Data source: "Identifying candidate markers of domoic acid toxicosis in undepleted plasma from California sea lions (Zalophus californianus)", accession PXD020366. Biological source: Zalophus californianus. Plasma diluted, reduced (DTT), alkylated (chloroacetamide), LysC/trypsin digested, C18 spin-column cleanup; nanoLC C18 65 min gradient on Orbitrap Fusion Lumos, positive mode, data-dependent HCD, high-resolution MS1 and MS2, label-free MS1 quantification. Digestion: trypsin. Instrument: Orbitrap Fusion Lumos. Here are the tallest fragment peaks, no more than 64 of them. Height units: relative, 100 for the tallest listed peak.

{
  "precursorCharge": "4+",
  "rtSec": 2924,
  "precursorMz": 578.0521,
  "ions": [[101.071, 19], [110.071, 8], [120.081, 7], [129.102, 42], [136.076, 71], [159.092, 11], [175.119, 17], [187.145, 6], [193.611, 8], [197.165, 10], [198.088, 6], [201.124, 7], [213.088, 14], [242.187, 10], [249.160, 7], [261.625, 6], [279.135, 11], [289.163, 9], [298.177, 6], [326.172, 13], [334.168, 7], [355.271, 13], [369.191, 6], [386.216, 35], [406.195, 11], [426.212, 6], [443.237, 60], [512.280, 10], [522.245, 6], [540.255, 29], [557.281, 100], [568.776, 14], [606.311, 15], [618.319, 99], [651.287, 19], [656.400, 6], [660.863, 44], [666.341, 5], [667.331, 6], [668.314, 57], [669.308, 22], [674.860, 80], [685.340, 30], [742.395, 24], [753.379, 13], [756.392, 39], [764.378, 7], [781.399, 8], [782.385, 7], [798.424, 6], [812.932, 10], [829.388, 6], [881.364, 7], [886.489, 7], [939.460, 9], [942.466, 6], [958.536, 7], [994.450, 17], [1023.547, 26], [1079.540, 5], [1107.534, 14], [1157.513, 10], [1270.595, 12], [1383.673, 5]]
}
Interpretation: KLISVDTEHPDIYLQNGPNR
ID confidence: 99%
Modified residues: none; Molecular formula: C101H161N29O33; Backbone bonds with an ion: 14 of 19; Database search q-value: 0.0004; Protein match: Ceruloplasmin (LOC113918504, A0A6J2CL08); Position in protein: 42-61; Order taken from the database: K1-L2, S4-D6, T7-E8, P10-D11
Identified fragments:
y1 +R	175.119
y2 +N	289.163
y3 +P	386.216
y3++	193.611
y4 +G	443.237
y5 +N	557.281
y6 +Q	685.340
y7 +L	798.424
b2 +KL	242.187
b3 +I	355.271
b6 +SVD	656.400
b8 +TE	886.489
b9 +H	1023.547
b9++	512.280
b11++ +PD	618.319
b12++ +I	674.860
b13++ +Y	756.392
b14++ +L	812.932
y3-NH3	369.191
y4-NH3	426.212
y5-NH3	540.255
y6-NH3	668.314
y7-NH3	781.399
b12-NH3++	666.341
int IS	201.124
int PD	213.088
int PDI	326.172
imm Q	101.071
imm H	110.071
imm Y	136.076
Likely also present: QSWFTVSGDK, charge 2, m/z 577.78; its peaks: y4 406.195, y6 606.311, y7 753.379, y8 939.460